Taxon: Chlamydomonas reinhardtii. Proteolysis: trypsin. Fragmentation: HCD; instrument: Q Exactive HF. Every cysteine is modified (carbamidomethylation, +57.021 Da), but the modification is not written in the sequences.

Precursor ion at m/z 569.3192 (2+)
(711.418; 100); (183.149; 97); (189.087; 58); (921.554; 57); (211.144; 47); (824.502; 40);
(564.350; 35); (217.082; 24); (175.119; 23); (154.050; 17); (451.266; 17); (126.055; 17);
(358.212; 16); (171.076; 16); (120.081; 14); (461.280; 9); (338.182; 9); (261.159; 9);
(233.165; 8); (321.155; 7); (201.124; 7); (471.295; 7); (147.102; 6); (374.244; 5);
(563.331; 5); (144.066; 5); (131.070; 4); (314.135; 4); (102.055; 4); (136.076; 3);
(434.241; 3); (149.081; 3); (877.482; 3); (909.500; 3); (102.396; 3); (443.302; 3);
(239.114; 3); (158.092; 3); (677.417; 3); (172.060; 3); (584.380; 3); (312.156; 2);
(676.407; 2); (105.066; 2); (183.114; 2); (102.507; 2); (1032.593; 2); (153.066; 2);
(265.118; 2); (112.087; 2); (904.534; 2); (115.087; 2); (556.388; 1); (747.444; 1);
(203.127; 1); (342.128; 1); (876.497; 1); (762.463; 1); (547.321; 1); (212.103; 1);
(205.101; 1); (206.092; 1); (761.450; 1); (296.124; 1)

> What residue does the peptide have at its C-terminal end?
The residue is arginine (R).

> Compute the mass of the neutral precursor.
First m/z − 1.00728, then × 2: 1136.624 Da.

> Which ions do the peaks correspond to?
{"175.119": "y1", "338.182": "y2", "451.266": "y3", "564.350": "y4", "711.418": "y5", "824.502": "y6", "921.554": "y7", "461.280": "y7^2+", "217.082": "b2", "314.135": "b3", "158.092": "y1-NH3", "321.155": "y2-NH3", "434.241": "y3-NH3", "547.321": "y4-NH3", "904.534": "y7-NH3", "1032.593": "y8-H2O", "296.124": "b3-H2O", "189.087": "a2", "183.149": "internal PL-CO", "211.144": "internal PL", "233.165": "internal LF-CO", "261.159": "internal LF", "358.212": "internal PLF", "374.244": "internal LFL", "471.295": "internal PLFL", "584.380": "internal PLFLL", "747.444": "internal PLFLLY", "102.055": "imm E", "112.087": "imm R-NH3", "120.081": "imm F", "136.076": "imm Y"}

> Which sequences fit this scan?
#1 SEPLFLLYR - 0.99

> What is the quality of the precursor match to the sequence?
With a calculated m/z of 569.3188, the error comes to +0.7 ppm.